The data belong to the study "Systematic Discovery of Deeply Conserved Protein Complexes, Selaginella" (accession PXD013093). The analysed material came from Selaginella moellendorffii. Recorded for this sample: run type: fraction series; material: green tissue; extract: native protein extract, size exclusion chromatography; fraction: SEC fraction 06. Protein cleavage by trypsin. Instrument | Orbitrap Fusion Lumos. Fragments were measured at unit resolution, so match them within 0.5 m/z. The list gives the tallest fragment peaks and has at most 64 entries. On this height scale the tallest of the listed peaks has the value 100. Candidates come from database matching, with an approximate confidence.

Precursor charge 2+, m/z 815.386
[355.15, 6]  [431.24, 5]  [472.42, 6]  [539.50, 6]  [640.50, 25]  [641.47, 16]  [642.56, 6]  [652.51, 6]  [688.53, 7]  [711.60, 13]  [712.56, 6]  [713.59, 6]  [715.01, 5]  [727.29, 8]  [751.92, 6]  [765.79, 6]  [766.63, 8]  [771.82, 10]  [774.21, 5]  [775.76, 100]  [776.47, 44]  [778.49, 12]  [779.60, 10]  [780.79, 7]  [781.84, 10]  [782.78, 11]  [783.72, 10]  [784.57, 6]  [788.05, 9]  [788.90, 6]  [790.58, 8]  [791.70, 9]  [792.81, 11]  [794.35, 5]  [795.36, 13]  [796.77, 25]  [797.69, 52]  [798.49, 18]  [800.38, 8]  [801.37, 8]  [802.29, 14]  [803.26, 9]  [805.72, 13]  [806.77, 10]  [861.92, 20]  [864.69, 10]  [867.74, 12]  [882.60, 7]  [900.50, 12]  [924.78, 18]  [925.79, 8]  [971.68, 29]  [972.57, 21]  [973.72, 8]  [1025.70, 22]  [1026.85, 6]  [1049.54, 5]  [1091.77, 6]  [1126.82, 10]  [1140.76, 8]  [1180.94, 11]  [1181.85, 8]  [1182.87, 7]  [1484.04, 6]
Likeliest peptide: ASEDTTTGSQISSFAK (0.90)
Mods: none; Theoretical neutral mass: 1628.7530 Da; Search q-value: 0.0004; Species: Selaginella moellendorffii; Order not shown by the fragments: A1-T5, S9-Q10, S12-A15
Explained peaks:
[355.15, 6] [n/a]  [431.24, 5] [n/a]  [472.42, 6] [n/a]  [539.50, 6] [y5]  [640.50, 25] [n/a]  [641.47, 16] [n/a]  [642.56, 6] [n/a]  [652.51, 6] [y6]  [688.53, 7] [b7-H2O]  [711.60, 13] [n/a]  [712.56, 6] [n/a]  [713.59, 6] [n/a]  [715.01, 5] [n/a]  [727.29, 8] [n/a]  [751.92, 6] [n/a]  [765.79, 6] [n/a]  [766.63, 8] [n/a]  [771.82, 10] [n/a]  [774.21, 5] [n/a]  [775.76, 100] [n/a]  [776.47, 44] [n/a]  [778.49, 12] [n/a]  [779.60, 10] [n/a]  [780.79, 7] [n/a]  [781.84, 10] [n/a]  [782.78, 11] [n/a]  [783.72, 10] [n/a]  [784.57, 6] [n/a]  [788.05, 9] [n/a]  [788.90, 6] [n/a]  [790.58, 8] [n/a]  [791.70, 9] [n/a]  [792.81, 11] [n/a]  [794.35, 5] [n/a]  [795.36, 13] [n/a]  [796.77, 25] [n/a]  [797.69, 52] [n/a]  [798.49, 18] [n/a]  [800.38, 8] [n/a]  [801.37, 8] [n/a]  [802.29, 14] [n/a]  [803.26, 9] [n/a]  [805.72, 13] [n/a]  [806.77, 10] [n/a]  [861.92, 20] [n/a]  [864.69, 10] [n/a]  [867.74, 12] [y8]  [882.60, 7] [n/a]  [900.50, 12] [n/a]  [924.78, 18] [y9]  [925.79, 8] [y9 isotope]  [971.68, 29] [n/a]  [972.57, 21] [n/a]  [973.72, 8] [n/a]  [1025.70, 22] [y10]  [1026.85, 6] [y10 isotope]  [1049.54, 5] [n/a]  [1091.77, 6] [b11]  [1126.82, 10] [y11]  [1140.76, 8] [n/a]  [1180.94, 11] [n/a]  [1181.85, 8] [n/a]  [1182.87, 7] [n/a]  [1484.04, 6] [b15]